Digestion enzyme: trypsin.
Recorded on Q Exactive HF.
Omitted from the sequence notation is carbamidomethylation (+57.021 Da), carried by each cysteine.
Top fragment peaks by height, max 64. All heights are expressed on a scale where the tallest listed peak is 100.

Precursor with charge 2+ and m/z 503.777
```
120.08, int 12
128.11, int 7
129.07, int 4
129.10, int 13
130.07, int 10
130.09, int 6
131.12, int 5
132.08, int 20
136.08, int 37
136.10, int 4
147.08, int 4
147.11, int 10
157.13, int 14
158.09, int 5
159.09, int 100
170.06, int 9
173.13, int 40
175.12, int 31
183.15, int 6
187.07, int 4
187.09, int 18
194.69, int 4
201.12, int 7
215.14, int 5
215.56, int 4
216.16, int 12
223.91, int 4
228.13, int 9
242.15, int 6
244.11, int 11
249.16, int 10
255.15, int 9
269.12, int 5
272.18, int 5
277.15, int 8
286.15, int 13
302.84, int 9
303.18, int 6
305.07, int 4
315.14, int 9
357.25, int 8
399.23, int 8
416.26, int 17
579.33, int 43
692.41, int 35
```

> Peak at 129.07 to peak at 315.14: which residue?
Observed 186.07, residue mass 186.08, matched to tryptophan (W).

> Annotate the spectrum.
imm W (159.09), y4 (579.33), imm Y (136.08), y5 (692.41), y1 (175.12), y3 (416.26), y2-NH3 (286.15), internal GW (244.11), internal LY-CO (249.16), b3 (315.14), internal LY (277.15), y3-NH3 (399.23), internal LQ (242.15), y2 (303.18), y1-NH3 (158.09), b2 (129.07)

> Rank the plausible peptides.
#1 AGWLYLQR, 99%

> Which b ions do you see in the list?
b2 and b3.

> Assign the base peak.
The peak at m/z 159.09 belongs to imm W, i.e. the immonium ion of tryptophan.

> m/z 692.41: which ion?
The peak at m/z 692.41 is y5: the last 5 residues (LYLQR), charge 1+.